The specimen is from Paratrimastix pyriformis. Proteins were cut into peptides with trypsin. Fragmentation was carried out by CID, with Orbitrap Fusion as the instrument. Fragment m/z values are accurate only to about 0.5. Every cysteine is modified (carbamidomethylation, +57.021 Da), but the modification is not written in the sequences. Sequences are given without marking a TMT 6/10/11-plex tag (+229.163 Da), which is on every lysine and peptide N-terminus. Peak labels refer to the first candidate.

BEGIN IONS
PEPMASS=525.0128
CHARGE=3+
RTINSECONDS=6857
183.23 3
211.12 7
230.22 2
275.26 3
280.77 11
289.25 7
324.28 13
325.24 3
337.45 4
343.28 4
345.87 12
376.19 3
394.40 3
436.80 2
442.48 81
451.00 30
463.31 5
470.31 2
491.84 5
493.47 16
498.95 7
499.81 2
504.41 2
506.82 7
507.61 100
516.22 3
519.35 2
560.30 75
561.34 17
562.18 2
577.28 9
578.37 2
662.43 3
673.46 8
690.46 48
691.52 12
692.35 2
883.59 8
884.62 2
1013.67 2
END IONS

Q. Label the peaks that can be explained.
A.
- y1 +K, 376.19
- y2 +S, 463.31
- y3 +P, 560.30
- y3^2, 280.77
- y4 +L, 673.46
- y4^2, 337.45
- y6 +PL, 883.59
- y6^2, 442.48
- b1 +L, 343.28
- b3 +PH, 577.28
- b3^2, 289.25
- b4 +I, 690.46
- b4^2, 345.87
- b6^2 +PL, 451.00
- b7 +L, 1013.67
- b7^2, 507.61
- a4, 662.43
- y3+i, 561.34
- b3+i, 578.37
- b4+i, 691.52
- y6+i, 884.62

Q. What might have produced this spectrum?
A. LPHIPLLPSK
ID confidence: 0.99
Alternative assignments: -

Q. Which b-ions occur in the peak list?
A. b1, b3, b4, b6 and b7.